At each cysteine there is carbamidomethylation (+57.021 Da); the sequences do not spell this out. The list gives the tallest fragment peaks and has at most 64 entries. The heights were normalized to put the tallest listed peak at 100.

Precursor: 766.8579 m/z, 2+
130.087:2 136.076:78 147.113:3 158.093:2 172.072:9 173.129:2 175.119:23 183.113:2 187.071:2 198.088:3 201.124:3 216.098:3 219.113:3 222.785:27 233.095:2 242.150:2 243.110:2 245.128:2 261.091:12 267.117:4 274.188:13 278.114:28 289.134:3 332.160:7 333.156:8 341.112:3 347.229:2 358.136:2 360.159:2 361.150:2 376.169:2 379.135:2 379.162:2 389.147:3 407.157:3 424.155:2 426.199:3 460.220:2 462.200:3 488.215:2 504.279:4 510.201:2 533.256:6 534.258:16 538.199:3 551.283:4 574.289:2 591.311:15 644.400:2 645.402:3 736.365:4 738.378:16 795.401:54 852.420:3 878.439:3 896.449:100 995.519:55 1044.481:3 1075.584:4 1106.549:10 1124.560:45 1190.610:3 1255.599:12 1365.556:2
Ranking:
* GGYMEVTGFSTEVR | 0.99
Mods: none
Formula: C66H101N17O23S
Calculated mass: 1531.6977 Da
Precursor error: +2.3 ppm
Organism: Cajanus cajan
Precursor neutral mass: 1531.701 Da
Fragment ions: 136.076 = immonium Y | 158.093 = y1-NH3 | 173.129 = internal VT-CO | 175.119 = y1 | 183.113 = internal VT-H2O | 201.124 = internal VT | 233.095 = internal ME-CO | 261.091 = internal ME | 274.188 = y2 | 278.114 = b3 | 360.159 = internal MEV | 424.155 = internal YME | 504.279 = y4 | 510.201 = a5 | 538.199 = b5 | 574.289 = y5-NH3 | 591.311 = y5 | 738.378 = y6 | 795.401 = y7 | 878.439 = y8-H2O | 896.449 = y8 | 995.519 = y9 | 1106.549 = y10-H2O | 1124.560 = y10 | 1255.599 = y11

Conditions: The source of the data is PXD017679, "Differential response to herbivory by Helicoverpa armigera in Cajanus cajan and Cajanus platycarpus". The sample was taken from Cajanus cajan. Sample conditions: material: leaf. Proteolysis was carried out with trypsin. Measured on Q Exactive HF.